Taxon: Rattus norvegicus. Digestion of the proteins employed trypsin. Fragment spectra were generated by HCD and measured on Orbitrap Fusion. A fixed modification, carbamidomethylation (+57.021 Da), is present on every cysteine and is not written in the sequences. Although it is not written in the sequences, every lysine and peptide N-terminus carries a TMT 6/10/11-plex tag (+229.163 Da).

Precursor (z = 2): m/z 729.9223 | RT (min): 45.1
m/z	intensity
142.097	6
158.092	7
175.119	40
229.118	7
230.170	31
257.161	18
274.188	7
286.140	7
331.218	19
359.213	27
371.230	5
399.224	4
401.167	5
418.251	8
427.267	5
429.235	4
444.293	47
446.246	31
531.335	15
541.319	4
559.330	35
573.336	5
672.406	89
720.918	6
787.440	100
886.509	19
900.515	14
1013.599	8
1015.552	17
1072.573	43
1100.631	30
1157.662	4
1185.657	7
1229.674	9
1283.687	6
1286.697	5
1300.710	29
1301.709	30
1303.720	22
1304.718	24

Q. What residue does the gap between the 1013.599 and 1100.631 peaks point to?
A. The separation is 87.032, consistent with serine (S) at residue mass 87.032.

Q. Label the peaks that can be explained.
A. 175.12 y1, 274.19 y2, 444.29 y4, 573.34 y5, 900.52 y8, 1013.60 y9, 1100.63 y10, 359.21 b1, 446.25 b2, 559.33 b3, 787.44 b5, 886.51 b6, 1015.55 b7, 1072.57 b8, 1185.66 b9, 158.09 y1-NH3, 257.16 y2-NH3, 427.27 y4-NH3, 541.32 b3-H2O, 331.22 a1, 418.25 a2, 531.34 a3, 1157.66 a9, 720.92 precursor-H2O²⁺, 229.12 int ID, 286.14 int VEG, 399.22 int VEGI, 401.17 int DVEG, 429.24 int SIID, 230.17 cleaved tag

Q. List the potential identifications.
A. ESIIDVEGIVR - firm

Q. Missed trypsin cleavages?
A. Missed sites: 0.

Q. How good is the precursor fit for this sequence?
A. Theoretical m/z = 729.9219, thus error = +0.5 ppm.